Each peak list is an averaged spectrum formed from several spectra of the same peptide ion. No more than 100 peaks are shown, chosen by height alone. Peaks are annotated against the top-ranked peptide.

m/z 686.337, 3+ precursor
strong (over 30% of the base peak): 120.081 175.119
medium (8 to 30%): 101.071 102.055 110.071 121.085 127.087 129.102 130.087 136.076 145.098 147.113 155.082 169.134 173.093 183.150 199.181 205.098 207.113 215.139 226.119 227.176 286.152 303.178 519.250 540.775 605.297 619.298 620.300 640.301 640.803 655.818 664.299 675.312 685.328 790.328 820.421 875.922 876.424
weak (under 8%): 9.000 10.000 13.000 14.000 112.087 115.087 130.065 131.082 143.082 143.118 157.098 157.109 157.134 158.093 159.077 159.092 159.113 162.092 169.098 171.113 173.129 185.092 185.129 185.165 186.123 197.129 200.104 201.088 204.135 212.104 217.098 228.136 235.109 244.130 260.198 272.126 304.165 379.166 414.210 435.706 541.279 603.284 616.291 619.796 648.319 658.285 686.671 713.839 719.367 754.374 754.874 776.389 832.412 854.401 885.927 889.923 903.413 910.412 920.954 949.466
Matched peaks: 101.07 imm(Q), 102.06 imm(E), 112.09 imm(R-NH3), 120.08 imm(F), 121.09 imm(F) 13C, 145.10 a(2), 155.08 b(2)-H2O, 157.11 y(1)-H2O, 158.09 y(1)-NH3, 173.09 b(2), 175.12 y(1), 226.12 b(3)-H2O, 244.13 b(3), 286.15 y(2)-NH3, 303.18 y(2), 304.17 int. VFG, 414.21 y(3)-H2O, 519.25 y(4), 605.30 y(16)^3+, 620.30 y(5), 719.37 y(6), 820.42 y(7), 949.47 y(8)
Best match: ATAAEVFGLPLETVTSEQR + a potassium ion in place of a proton (+37.956 Da) (site open)
Estimated confidence: confident
Source protein: DNA polymerase I (polA, P00582)
Position in protein: 736-754
Organism: Escherichia coli

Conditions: This sample is of Escherichia coli origin. MS2 fragmentation method: HCD.